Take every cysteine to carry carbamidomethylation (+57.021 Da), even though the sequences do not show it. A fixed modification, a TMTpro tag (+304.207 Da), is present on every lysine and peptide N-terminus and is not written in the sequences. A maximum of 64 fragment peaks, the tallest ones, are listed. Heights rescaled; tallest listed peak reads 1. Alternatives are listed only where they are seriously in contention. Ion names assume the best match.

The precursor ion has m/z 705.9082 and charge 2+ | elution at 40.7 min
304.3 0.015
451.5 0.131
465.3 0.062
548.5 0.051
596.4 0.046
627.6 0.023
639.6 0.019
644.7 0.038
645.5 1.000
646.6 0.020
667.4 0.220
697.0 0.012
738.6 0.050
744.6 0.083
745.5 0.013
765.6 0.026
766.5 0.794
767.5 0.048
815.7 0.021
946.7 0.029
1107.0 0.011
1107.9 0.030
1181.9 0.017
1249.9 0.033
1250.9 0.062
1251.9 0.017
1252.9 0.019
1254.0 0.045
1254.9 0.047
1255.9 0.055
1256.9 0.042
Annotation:
| m/z | ion |
|---|---|
| 451.5 | y(1) |
| 465.3 | b(1) |
| 548.5 | y(2) |
| 596.4 | b(2) |
| 627.6 | y(3)-H2O |
| 645.5 | y(3) |
| 646.6 | y(3) iso1 |
| 667.4 | b(3) |
| 738.6 | a(4) |
| 744.6 | y(4) |
| 745.5 | y(4) iso1 |
| 766.5 | b(4) |
| 767.5 | b(4) iso1 |
| 815.7 | y(5) |
| 946.7 | y(6) |
Possible identities:
1) CMAVPPK	99%
Chemical formula: C50[13C]14H109N11[15N]4O15S2; Monoisotopic mass: 1409.8020 Da; Bonds covered: 6 of 6; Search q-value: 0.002; Species: Homo sapiens; Neutral mass: 1409.802 Da; Order taken from the database: none

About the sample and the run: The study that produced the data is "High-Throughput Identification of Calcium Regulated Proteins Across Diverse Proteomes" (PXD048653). The biological material was derived from Homo sapiens. Experimental condition: strain: HEK293T; material: cell lysate, soluble fraction after heating; treatment: thermal gradient 42-62 °C (PISA). The digest was prepared with trypsin. Instrument and fragmentation method: Orbitrap Eclipse, CID. Expect fragment mass errors of up to 0.5 m/z.